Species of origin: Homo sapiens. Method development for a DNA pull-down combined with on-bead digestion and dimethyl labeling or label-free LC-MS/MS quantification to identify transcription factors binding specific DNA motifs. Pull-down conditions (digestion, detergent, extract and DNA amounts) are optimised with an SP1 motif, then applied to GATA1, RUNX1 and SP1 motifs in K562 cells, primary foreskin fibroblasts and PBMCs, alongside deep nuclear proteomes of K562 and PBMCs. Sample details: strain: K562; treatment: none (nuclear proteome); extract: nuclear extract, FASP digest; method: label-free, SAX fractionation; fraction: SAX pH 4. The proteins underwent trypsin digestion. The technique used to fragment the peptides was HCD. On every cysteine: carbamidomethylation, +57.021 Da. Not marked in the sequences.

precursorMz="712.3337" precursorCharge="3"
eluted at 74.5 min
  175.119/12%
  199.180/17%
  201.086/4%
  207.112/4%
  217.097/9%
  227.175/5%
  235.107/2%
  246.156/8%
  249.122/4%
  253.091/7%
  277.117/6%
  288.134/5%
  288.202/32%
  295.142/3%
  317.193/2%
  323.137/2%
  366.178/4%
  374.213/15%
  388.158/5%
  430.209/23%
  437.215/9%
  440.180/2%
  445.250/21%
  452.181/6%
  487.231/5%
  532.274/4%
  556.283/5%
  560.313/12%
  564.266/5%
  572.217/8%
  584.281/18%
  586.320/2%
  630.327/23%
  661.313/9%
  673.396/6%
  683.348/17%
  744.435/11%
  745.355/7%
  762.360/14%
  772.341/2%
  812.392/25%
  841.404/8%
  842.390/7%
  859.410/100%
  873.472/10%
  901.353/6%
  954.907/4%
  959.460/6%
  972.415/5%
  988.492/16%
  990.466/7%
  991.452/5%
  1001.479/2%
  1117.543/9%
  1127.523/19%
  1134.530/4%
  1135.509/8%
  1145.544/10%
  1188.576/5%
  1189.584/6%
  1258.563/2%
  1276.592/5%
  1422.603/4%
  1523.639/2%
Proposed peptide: LLSYHVCQGSMPTEEDLR, secure
Elemental formula: C90H143N25O31S2
Theoretical neutral mass: 2133.9823 Da
Precursor error: -1.4 ppm
Stretches of unproven order: S3-V6, G9-S10, E15-D16
Peak assignments: y1 175.119, y2 288.202, y4 532.274, y5 661.313, y6 762.360, y7 859.410, y7++ 430.209, y8 990.466, y10 1134.530, y12 1422.603, y16++ 954.907, b2 227.175, b7++ 437.215, b8 1001.479, b10 1145.544, b11 1276.592, y7-H2O 841.404, y7-NH3 842.390, b10-H2O 1127.523, b10-H2O++ 564.266, b11-H2O 1258.563, b17-NH3++ 972.415, a2 199.180, a10 1117.543, internal SYH 388.158, internal SYHV 487.231, internal PTEED 572.217